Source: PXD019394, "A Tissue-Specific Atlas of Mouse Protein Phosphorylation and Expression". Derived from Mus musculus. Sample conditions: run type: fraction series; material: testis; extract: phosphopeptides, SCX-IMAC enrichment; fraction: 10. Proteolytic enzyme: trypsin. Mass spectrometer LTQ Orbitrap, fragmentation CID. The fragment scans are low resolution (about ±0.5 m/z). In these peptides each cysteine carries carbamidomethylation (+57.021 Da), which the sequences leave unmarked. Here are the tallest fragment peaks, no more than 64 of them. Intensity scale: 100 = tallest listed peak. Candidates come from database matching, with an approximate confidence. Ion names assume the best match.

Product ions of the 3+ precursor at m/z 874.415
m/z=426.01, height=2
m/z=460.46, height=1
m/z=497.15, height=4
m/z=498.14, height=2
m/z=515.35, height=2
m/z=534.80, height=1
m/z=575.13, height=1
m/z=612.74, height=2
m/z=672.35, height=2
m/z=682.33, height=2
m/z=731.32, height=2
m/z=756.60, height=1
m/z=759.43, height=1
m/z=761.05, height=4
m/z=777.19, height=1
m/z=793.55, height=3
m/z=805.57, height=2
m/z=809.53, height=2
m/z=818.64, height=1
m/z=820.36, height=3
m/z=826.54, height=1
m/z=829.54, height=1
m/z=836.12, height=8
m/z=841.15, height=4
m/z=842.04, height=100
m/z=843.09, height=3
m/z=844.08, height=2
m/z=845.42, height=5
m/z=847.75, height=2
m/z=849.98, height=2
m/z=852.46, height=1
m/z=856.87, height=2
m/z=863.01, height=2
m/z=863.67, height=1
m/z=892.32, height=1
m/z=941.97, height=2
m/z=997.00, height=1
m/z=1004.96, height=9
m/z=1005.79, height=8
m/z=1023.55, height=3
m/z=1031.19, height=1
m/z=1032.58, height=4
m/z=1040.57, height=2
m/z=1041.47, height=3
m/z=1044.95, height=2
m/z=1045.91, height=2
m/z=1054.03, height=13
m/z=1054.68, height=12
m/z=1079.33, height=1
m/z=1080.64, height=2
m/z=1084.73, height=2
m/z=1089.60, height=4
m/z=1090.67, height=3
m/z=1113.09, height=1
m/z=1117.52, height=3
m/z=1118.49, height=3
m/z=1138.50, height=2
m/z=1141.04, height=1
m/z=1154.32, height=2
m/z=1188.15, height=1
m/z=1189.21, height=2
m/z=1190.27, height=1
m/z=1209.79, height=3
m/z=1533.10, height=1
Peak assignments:
y10: 1117.52
y15++: 841.15
y20++: 1054.03
b6: 515.35
y20-H3PO4++: 1004.96
y21-H3PO4++: 1040.57
b6-H2O: 497.15
b22-H3PO4++: 1032.58
b25-H3PO4++: 1189.21
p-H3PO4+++: 842.04
b6-H2O isotope: 498.14
y10 isotope: 1118.49
Suggested sequence: SGVAEAPGGSKAPS[+79.9663]IDGKEDLDLAEK (95%)
Modifications: phosphorylation on S14; Calculated monoisotopic mass: 2620.2269 Da; Protein match: Bromodomain-containing protein 8 (Brd8, Q8R3B7); Position in protein: 447-472; Species: Mus musculus; Measured neutral mass: 2620.223 Da; Order not shown by the fragments: S1-A6, P7-K11, A12-D16, G17-K26